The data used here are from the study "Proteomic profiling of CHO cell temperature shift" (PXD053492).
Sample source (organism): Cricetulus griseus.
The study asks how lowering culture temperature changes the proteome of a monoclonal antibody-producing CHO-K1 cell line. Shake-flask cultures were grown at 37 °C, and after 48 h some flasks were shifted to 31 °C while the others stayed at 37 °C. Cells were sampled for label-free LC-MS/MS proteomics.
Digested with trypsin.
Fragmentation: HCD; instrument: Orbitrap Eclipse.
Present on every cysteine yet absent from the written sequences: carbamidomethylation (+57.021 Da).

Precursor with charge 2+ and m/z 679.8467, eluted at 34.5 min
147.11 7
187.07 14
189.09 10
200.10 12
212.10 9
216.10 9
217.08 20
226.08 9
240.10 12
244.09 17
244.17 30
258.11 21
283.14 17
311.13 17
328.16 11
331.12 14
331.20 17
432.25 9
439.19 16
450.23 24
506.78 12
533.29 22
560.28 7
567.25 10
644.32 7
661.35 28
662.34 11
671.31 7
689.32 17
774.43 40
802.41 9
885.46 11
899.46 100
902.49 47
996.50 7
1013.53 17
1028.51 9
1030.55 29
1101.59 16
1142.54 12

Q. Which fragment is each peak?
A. 147.11 is y(1) | 244.17 is y(2) | 331.20 is y(3) | 432.25 is y(4) | 533.29 is y(5) | 661.35 is y(6) | 774.43 is y(7) | 902.49 is y(8) | 1030.55 is y(9) | 1101.59 is y(10) | 187.07 is b(2) | 258.11 is b(3) | 1028.51 is b(10) | 644.32 is y(6)-NH3 | 1013.53 is y(9)-NH3 | 506.78 is y(9)-H2O 2+ | 240.10 is b(3)-H2O | 311.13 is b(4)-H2O | 439.19 is b(5)-H2O | 567.25 is b(6)-H2O | 189.09 is internal TS | 200.10 is internal AQ | 328.16 is internal AQQ

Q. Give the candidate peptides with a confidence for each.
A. EGAAQQLQTTSPK, probability 99%
Probably co-isolated: SENEPIENEAAR (2+), giving 217.08 is b(2) | 331.12 is b(3) | 560.28 is y(5) | 689.32 is y(6) | 802.41 is y(7) | 899.46 is y(8) | 1142.54 is y(10)